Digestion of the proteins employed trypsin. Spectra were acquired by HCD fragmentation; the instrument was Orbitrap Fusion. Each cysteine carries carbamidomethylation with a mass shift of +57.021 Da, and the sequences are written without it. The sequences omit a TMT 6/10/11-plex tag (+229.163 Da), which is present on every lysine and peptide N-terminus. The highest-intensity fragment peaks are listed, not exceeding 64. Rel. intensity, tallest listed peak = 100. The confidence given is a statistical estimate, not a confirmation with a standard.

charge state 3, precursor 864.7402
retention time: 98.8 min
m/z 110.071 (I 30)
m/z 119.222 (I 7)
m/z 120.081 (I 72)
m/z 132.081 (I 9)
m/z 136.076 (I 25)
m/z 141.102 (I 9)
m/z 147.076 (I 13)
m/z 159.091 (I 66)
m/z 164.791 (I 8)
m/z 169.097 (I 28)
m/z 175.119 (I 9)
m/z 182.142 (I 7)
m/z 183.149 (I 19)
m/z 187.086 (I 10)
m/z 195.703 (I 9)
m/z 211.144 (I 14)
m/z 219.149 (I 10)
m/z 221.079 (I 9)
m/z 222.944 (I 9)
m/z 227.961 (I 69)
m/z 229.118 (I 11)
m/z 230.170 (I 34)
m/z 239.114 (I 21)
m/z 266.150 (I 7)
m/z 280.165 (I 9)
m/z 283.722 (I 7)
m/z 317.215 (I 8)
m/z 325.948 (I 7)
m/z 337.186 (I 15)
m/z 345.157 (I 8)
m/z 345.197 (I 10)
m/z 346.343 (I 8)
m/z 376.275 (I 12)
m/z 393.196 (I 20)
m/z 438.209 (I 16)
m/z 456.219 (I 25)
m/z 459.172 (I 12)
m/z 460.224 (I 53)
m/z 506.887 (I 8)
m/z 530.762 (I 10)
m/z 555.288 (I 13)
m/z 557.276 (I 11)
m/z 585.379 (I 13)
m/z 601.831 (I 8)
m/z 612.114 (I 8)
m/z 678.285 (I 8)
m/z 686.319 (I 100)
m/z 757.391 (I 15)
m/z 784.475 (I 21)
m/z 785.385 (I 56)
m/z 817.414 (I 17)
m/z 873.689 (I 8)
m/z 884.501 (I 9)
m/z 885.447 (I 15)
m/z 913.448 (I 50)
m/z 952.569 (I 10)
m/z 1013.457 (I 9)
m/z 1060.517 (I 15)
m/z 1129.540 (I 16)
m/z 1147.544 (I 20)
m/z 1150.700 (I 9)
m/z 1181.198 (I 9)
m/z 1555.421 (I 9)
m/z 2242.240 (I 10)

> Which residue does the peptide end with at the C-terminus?
Glutamine, symbol Q.

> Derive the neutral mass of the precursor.
Mass (neutral) 2591.199 Da, computed as (m/z − 1.00728) × 3.

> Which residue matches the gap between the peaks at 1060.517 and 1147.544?
That is a gap of 87.027, so it matches serine (S) (residue mass 87.032).

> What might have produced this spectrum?
DDPEVQFSWFVDDVEVHTAQ
Probability: 0.99

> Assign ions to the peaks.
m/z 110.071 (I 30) immonium H
m/z 119.222 (I 7) ?
m/z 120.081 (I 72) immonium F
m/z 132.081 (I 9) ?
m/z 136.076 (I 25) ?
m/z 141.102 (I 9) ?
m/z 147.076 (I 13) y1
m/z 159.091 (I 66) immonium W
m/z 164.791 (I 8) ?
m/z 169.097 (I 28) ?
m/z 175.119 (I 9) ?
m/z 182.142 (I 7) ?
m/z 183.149 (I 19) ?
m/z 187.086 (I 10) ?
m/z 195.703 (I 9) ?
m/z 211.144 (I 14) ?
m/z 219.149 (I 10) ?
m/z 221.079 (I 9) ?
m/z 222.944 (I 9) ?
m/z 227.961 (I 69) ?
m/z 229.118 (I 11) internal EV
m/z 230.170 (I 34) whole tag
m/z 239.114 (I 21) internal HT
m/z 266.150 (I 7) ?
m/z 280.165 (I 9) ?
m/z 283.722 (I 7) ?
m/z 317.215 (I 8) ?
m/z 325.948 (I 7) ?
m/z 337.186 (I 15) ?
m/z 345.157 (I 8) ?
m/z 345.197 (I 10) b1
m/z 346.343 (I 8) ?
m/z 376.275 (I 12) ?
m/z 393.196 (I 20) ?
m/z 438.209 (I 16) y4-H2O
m/z 456.219 (I 25) y4
m/z 459.172 (I 12) internal DDVE
m/z 460.224 (I 53) b2
m/z 506.887 (I 8) ?
m/z 530.762 (I 10) ?
m/z 555.288 (I 13) y5
m/z 557.276 (I 11) b3
m/z 585.379 (I 13) ?
m/z 601.831 (I 8) ?
m/z 612.114 (I 8) ?
m/z 678.285 (I 8) ?
m/z 686.319 (I 100) b4
m/z 757.391 (I 15) a5
m/z 784.475 (I 21) ?
m/z 785.385 (I 56) b5
m/z 817.414 (I 17) ?
m/z 873.689 (I 8) ?
m/z 884.501 (I 9) ?
m/z 885.447 (I 15) a6
m/z 913.448 (I 50) b6
m/z 952.569 (I 10) ?
m/z 1013.457 (I 9) y9
m/z 1060.517 (I 15) b7
m/z 1129.540 (I 16) b8-H2O
m/z 1147.544 (I 20) b8
m/z 1150.700 (I 9) ?
m/z 1181.198 (I 9) ?
m/z 1555.421 (I 9) ?
m/z 2242.240 (I 10) ?